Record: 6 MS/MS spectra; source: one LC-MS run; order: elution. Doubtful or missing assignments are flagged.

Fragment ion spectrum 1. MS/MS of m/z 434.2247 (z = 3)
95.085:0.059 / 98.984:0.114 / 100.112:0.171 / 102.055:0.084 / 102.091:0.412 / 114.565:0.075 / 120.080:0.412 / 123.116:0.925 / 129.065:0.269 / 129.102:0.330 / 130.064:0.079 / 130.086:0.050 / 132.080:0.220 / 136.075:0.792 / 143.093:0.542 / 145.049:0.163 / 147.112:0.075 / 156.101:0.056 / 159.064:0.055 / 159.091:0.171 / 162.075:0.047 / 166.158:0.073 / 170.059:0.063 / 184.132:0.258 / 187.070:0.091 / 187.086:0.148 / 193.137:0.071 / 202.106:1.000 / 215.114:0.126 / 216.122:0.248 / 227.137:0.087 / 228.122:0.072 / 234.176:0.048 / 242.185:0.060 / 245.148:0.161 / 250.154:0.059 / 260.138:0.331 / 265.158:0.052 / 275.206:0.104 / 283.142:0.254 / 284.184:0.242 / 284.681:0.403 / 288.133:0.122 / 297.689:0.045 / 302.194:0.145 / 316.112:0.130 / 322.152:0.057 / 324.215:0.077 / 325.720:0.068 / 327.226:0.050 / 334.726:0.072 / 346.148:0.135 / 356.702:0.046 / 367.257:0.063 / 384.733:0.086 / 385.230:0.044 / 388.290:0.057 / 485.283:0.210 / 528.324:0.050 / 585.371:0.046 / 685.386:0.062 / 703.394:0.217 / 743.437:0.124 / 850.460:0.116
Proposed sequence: TWYFGEELKK, fairly high, 90%
Modified residues: none
Measured neutral mass: 1299.652 Da
Ion assignments:
95.085:0.059 <unassigned> / 98.984:0.114 <unassigned> / 100.112:0.171 <unassigned> / 102.055:0.084 <E immonium> / 102.091:0.412 <unassigned> / 114.565:0.075 <unassigned> / 120.080:0.412 <F immonium> / 123.116:0.925 <unassigned> / 129.065:0.269 <unassigned> / 129.102:0.330 <y1-H2O> / 130.064:0.079 <unassigned> / 130.086:0.050 <y1-NH3> / 132.080:0.220 <unassigned> / 136.075:0.792 <Y immonium> / 143.093:0.542 <unassigned> / 145.049:0.163 <unassigned> / 147.112:0.075 <y1> / 156.101:0.056 <unassigned> / 159.064:0.055 <unassigned> / 159.091:0.171 <W immonium> / 162.075:0.047 <unassigned> / 166.158:0.073 <unassigned> / 170.059:0.063 <unassigned> / 184.132:0.258 <unassigned> / 187.070:0.091 <unassigned> / 187.086:0.148 <unassigned> / 193.137:0.071 <unassigned> / 202.106:1.000 <unassigned> / 215.114:0.126 <unassigned> / 216.122:0.248 <unassigned> / 227.137:0.087 <unassigned> / 228.122:0.072 <unassigned> / 234.176:0.048 <unassigned> / 242.185:0.060 <unassigned> / 245.148:0.161 <unassigned> / 250.154:0.059 <unassigned> / 260.138:0.331 <a2> / 265.158:0.052 <unassigned> / 275.206:0.104 <y2> / 283.142:0.254 <unassigned> / 284.184:0.242 <unassigned> / 284.681:0.403 <unassigned> / 288.133:0.122 <b2> / 297.689:0.045 <unassigned> / 302.194:0.145 <unassigned> / 316.112:0.130 <int GEE> / 322.152:0.057 <unassigned> / 324.215:0.077 <unassigned> / 325.720:0.068 <unassigned> / 327.226:0.050 <unassigned> / 334.726:0.072 <unassigned> / 346.148:0.135 <unassigned> / 356.702:0.046 <unassigned> / 367.257:0.063 <unassigned> / 384.733:0.086 <unassigned> / 385.230:0.044 <unassigned> / 388.290:0.057 <y3> / 485.283:0.210 <unassigned> / 528.324:0.050 <unassigned> / 585.371:0.046 <unassigned> / 685.386:0.062 <y6-H2O> / 703.394:0.217 <y6> / 743.437:0.124 <unassigned> / 850.460:0.116 <y7>

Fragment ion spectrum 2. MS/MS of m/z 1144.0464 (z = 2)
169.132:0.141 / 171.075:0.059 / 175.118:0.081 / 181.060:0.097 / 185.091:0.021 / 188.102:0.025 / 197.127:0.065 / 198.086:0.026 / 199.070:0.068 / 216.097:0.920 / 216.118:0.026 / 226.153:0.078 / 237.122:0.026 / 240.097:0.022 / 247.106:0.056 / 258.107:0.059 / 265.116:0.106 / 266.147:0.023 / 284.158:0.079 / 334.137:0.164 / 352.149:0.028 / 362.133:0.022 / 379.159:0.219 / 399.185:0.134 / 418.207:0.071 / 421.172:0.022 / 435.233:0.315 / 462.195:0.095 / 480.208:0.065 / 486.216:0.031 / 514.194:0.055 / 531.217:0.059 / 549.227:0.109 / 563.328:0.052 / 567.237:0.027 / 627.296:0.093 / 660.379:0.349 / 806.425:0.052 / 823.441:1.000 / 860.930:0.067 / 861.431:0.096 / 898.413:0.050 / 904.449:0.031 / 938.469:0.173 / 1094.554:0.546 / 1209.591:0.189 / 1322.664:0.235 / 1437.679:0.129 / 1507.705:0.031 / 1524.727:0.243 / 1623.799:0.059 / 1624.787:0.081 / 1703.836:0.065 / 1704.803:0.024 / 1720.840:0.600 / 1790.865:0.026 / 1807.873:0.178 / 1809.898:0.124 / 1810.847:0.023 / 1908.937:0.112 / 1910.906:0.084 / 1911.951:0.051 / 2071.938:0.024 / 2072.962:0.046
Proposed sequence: SQYTSPVSDLDGVDYPKPYR, high, 99%
Modified residues: none
Measured neutral mass: 2286.078 Da
Ion assignments:
169.132:0.141 <int PV-CO> / 171.075:0.059 <unassigned> / 175.118:0.081 <y1> / 181.060:0.097 <unassigned> / 185.091:0.021 <int SP> / 188.102:0.025 <a2> / 197.127:0.065 <int PV> / 198.086:0.026 <b2-H2O> / 199.070:0.068 <b2-NH3> / 216.097:0.920 <b2> / 216.118:0.026 <unassigned> / 226.153:0.078 <int PK> / 237.122:0.026 <int YT-CO> / 240.097:0.022 <unassigned> / 247.106:0.056 <int YT-H2O> / 258.107:0.059 <unassigned> / 265.116:0.106 <int YT> / 266.147:0.023 <int SPV-H2O> / 284.158:0.079 <int SPV> / 334.137:0.164 <int YTS-H2O> / 352.149:0.028 <int YTS> / 362.133:0.022 <b3-NH3> / 379.159:0.219 <b3> / 399.185:0.134 <int PVSD> / 418.207:0.071 <y3-NH3> / 421.172:0.022 <unassigned> / 435.233:0.315 <y3> / 462.195:0.095 <b4-H2O> / 480.208:0.065 <b4> / 486.216:0.031 <unassigned> / 514.194:0.055 <unassigned> / 531.217:0.059 <unassigned> / 549.227:0.109 <b5-H2O> / 563.328:0.052 <y4> / 567.237:0.027 <b5> / 627.296:0.093 <int PVSDLD> / 660.379:0.349 <y5> / 806.425:0.052 <y6-NH3> / 823.441:1.000 <y6> / 860.930:0.067 <y15^2> / 861.431:0.096 <y15^2 iso1> / 898.413:0.050 <unassigned> / 904.449:0.031 <y16^2> / 938.469:0.173 <y7> / 1094.554:0.546 <y9> / 1209.591:0.189 <y10> / 1322.664:0.235 <y11> / 1437.679:0.129 <y12> / 1507.705:0.031 <y13-NH3> / 1524.727:0.243 <y13> / 1623.799:0.059 <y14> / 1624.787:0.081 <unassigned> / 1703.836:0.065 <y15-NH3> / 1704.803:0.024 <unassigned> / 1720.840:0.600 <y15> / 1790.865:0.026 <y16-NH3> / 1807.873:0.178 <y16> / 1809.898:0.124 <unassigned> / 1810.847:0.023 <unassigned> / 1908.937:0.112 <y17> / 1910.906:0.084 <unassigned> / 1911.951:0.051 <unassigned> / 2071.938:0.024 <unassigned> / 2072.962:0.046 <unassigned>

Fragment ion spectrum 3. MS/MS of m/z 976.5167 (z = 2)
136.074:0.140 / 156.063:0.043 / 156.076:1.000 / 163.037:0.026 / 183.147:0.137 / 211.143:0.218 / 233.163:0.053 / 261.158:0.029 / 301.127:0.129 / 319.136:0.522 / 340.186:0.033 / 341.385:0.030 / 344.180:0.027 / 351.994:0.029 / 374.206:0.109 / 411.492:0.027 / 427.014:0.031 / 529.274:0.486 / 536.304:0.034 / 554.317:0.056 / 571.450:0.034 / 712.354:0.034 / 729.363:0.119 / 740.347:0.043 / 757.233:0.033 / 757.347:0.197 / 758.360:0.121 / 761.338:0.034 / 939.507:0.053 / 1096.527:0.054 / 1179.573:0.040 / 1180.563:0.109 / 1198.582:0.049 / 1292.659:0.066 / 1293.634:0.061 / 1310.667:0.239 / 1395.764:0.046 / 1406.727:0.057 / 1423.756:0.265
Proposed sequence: LFSTGNHPIETLLPLYH, fairly high, 90%
Modified residues: none
Measured neutral mass: 1951.019 Da
Ion assignments:
136.074:0.140 <Y immonium> / 156.063:0.043 <unassigned> / 156.076:1.000 <y1> / 163.037:0.026 <unassigned> / 183.147:0.137 <int PI-CO> / 211.143:0.218 <int PI> / 233.163:0.053 <a2> / 261.158:0.029 <b2> / 301.127:0.129 <y2-H2O> / 319.136:0.522 <y2> / 340.186:0.033 <int PIE> / 341.385:0.030 <unassigned> / 344.180:0.027 <int IET> / 351.994:0.029 <unassigned> / 374.206:0.109 <int PLY> / 411.492:0.027 <unassigned> / 427.014:0.031 <unassigned> / 529.274:0.486 <y4> / 536.304:0.034 <unassigned> / 554.317:0.056 <int PIETL> / 571.450:0.034 <unassigned> / 712.354:0.034 <unassigned> / 729.363:0.119 <unassigned> / 740.347:0.043 <unassigned> / 757.233:0.033 <unassigned> / 757.347:0.197 <unassigned> / 758.360:0.121 <unassigned> / 761.338:0.034 <unassigned> / 939.507:0.053 <unassigned> / 1096.527:0.054 <b10> / 1179.573:0.040 <b11-H2O> / 1180.563:0.109 <b11-NH3> / 1198.582:0.049 <unassigned> / 1292.659:0.066 <b12-H2O> / 1293.634:0.061 <b12-NH3> / 1310.667:0.239 <b12> / 1395.764:0.046 <unassigned> / 1406.727:0.057 <b13-NH3> / 1423.756:0.265 <b13>

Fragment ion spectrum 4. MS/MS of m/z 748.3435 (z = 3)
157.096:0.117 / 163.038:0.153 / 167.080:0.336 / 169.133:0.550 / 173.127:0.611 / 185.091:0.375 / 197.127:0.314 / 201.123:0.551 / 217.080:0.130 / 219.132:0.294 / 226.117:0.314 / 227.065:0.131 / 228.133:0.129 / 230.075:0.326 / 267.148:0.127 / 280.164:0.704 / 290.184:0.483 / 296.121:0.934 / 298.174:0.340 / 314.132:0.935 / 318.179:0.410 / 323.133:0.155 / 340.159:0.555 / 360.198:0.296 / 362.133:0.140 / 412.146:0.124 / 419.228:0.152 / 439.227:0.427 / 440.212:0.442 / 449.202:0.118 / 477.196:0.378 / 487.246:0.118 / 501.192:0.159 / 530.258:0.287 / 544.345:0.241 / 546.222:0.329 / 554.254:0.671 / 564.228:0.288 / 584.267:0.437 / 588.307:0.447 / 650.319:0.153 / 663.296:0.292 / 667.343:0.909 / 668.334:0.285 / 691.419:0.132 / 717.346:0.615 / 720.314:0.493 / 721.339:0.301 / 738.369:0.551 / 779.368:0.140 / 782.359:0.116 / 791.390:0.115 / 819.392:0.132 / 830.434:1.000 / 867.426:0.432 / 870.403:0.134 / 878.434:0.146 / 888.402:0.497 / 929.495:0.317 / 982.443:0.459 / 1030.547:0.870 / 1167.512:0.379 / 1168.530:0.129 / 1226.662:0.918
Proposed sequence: NPQVDIAEDNAFFPSEYSLS, high, 99%
Modified residues: none
Measured neutral mass: 2242.009 Da
Ion assignments:
157.096:0.117 <unassigned> / 163.038:0.153 <unassigned> / 167.080:0.336 <unassigned> / 169.133:0.550 <unassigned> / 173.127:0.611 <unassigned> / 185.091:0.375 <unassigned> / 197.127:0.314 <unassigned> / 201.123:0.551 <y2-H2O> / 217.080:0.130 <unassigned> / 219.132:0.294 <y2> / 226.117:0.314 <unassigned> / 227.065:0.131 <unassigned> / 228.133:0.129 <unassigned> / 230.075:0.326 <unassigned> / 267.148:0.127 <unassigned> / 280.164:0.704 <unassigned> / 290.184:0.483 <unassigned> / 296.121:0.934 <int PSE-H2O> / 298.174:0.340 <unassigned> / 314.132:0.935 <int PSE> / 318.179:0.410 <unassigned> / 323.133:0.155 <b3-NH3> / 340.159:0.555 <b3> / 360.198:0.296 <unassigned> / 362.133:0.140 <unassigned> / 412.146:0.124 <unassigned> / 419.228:0.152 <unassigned> / 439.227:0.427 <b4> / 440.212:0.442 <int PQVD> / 449.202:0.118 <unassigned> / 477.196:0.378 <int PSEY> / 487.246:0.118 <unassigned> / 501.192:0.159 <unassigned> / 530.258:0.287 <unassigned> / 544.345:0.241 <unassigned> / 546.222:0.329 <unassigned> / 554.254:0.671 <b5> / 564.228:0.288 <int PSEYS> / 584.267:0.437 <unassigned> / 588.307:0.447 <unassigned> / 650.319:0.153 <b6-NH3> / 663.296:0.292 <unassigned> / 667.343:0.909 <b6> / 668.334:0.285 <unassigned> / 691.419:0.132 <unassigned> / 717.346:0.615 <unassigned> / 720.314:0.493 <unassigned> / 721.339:0.301 <b7-NH3> / 738.369:0.551 <b7> / 779.368:0.140 <unassigned> / 782.359:0.116 <y7> / 791.390:0.115 <unassigned> / 819.392:0.132 <unassigned> / 830.434:1.000 <unassigned> / 867.426:0.432 <b8> / 870.403:0.134 <unassigned> / 878.434:0.146 <unassigned> / 888.402:0.497 <unassigned> / 929.495:0.317 <unassigned> / 982.443:0.459 <b9> / 1030.547:0.870 <unassigned> / 1167.512:0.379 <b11> / 1168.530:0.129 <unassigned> / 1226.662:0.918 <unassigned>

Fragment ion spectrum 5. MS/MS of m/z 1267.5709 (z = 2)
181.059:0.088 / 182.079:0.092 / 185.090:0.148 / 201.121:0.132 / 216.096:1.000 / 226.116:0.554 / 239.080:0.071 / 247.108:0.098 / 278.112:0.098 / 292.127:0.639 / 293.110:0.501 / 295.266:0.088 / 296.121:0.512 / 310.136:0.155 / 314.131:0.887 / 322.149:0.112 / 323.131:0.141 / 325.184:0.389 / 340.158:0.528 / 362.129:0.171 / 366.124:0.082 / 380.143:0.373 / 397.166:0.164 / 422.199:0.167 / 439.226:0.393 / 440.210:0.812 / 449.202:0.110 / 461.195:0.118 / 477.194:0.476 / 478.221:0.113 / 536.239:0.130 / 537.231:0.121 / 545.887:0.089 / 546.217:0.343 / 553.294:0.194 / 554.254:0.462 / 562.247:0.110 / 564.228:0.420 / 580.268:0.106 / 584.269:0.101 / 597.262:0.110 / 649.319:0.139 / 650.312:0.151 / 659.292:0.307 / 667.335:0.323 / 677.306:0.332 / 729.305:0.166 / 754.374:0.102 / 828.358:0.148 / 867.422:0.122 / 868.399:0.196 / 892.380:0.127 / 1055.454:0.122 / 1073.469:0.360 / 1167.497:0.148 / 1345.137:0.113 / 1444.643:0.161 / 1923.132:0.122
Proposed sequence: NPQVDIAEDNAFFPSEYSLSQY, fairly high, 90%
Modified residues: none
Measured neutral mass: 2533.127 Da
Ion assignments:
181.059:0.088 <unassigned> / 182.079:0.092 <y1> / 185.090:0.148 <unassigned> / 201.121:0.132 <unassigned> / 216.096:1.000 <unassigned> / 226.116:0.554 <unassigned> / 239.080:0.071 <unassigned> / 247.108:0.098 <unassigned> / 278.112:0.098 <unassigned> / 292.127:0.639 <y2-H2O> / 293.110:0.501 <y2-NH3> / 295.266:0.088 <unassigned> / 296.121:0.512 <int PSE-H2O> / 310.136:0.155 <y2> / 314.131:0.887 <int PSE> / 322.149:0.112 <b3-H2O> / 323.131:0.141 <b3-NH3> / 325.184:0.389 <int PQV> / 340.158:0.528 <b3> / 362.129:0.171 <unassigned> / 366.124:0.082 <unassigned> / 380.143:0.373 <y3-NH3> / 397.166:0.164 <y3> / 422.199:0.167 <b4-NH3> / 439.226:0.393 <b4> / 440.210:0.812 <int PQVD> / 449.202:0.110 <unassigned> / 461.195:0.118 <unassigned> / 477.194:0.476 <int PSEY> / 478.221:0.113 <unassigned> / 536.239:0.130 <b5-H2O> / 537.231:0.121 <b5-NH3> / 545.887:0.089 <unassigned> / 546.217:0.343 <unassigned> / 553.294:0.194 <int PQVDI> / 554.254:0.462 <b5> / 562.247:0.110 <unassigned> / 564.228:0.420 <int PSEYS> / 580.268:0.106 <unassigned> / 584.269:0.101 <unassigned> / 597.262:0.110 <unassigned> / 649.319:0.139 <b6-H2O> / 650.312:0.151 <b6-NH3> / 659.292:0.307 <unassigned> / 667.335:0.323 <b6> / 677.306:0.332 <int PSEYSL> / 729.305:0.166 <unassigned> / 754.374:0.102 <unassigned> / 828.358:0.148 <unassigned> / 867.422:0.122 <b8> / 868.399:0.196 <unassigned> / 892.380:0.127 <unassigned> / 1055.454:0.122 <y9-H2O> / 1073.469:0.360 <y9> / 1167.497:0.148 <unassigned> / 1345.137:0.113 <unassigned> / 1444.643:0.161 <unassigned> / 1923.132:0.122 <unassigned>

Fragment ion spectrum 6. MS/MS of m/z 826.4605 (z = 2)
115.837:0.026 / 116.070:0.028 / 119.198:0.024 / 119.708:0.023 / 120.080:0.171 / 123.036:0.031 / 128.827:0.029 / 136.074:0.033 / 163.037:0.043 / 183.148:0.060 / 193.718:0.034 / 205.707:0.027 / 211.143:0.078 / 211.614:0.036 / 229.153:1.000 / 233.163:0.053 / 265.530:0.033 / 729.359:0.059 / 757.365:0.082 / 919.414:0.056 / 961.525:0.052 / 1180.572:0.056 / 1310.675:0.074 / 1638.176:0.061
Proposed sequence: LFSTGNHPIETLLPL, low, 60%; else anything else, low, 40%
Measured neutral mass: 1650.906 Da
Ion assignments:
115.837:0.026 <unassigned> / 116.070:0.028 <unassigned> / 119.198:0.024 <unassigned> / 119.708:0.023 <unassigned> / 120.080:0.171 <F immonium> / 123.036:0.031 <unassigned> / 128.827:0.029 <unassigned> / 136.074:0.033 <unassigned> / 163.037:0.043 <unassigned> / 183.148:0.060 <unassigned> / 193.718:0.034 <unassigned> / 205.707:0.027 <unassigned> / 211.143:0.078 <y2-H2O> / 211.614:0.036 <unassigned> / 229.153:1.000 <y2> / 233.163:0.053 <a2> / 265.530:0.033 <unassigned> / 729.359:0.059 <unassigned> / 757.365:0.082 <b7> / 919.414:0.056 <unassigned> / 961.525:0.052 <unassigned> / 1180.572:0.056 <b11-NH3> / 1310.675:0.074 <b12> / 1638.176:0.061 <unassigned>

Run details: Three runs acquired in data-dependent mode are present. Enzyme used for proteolysis: trypsin. Fragmented using HCD.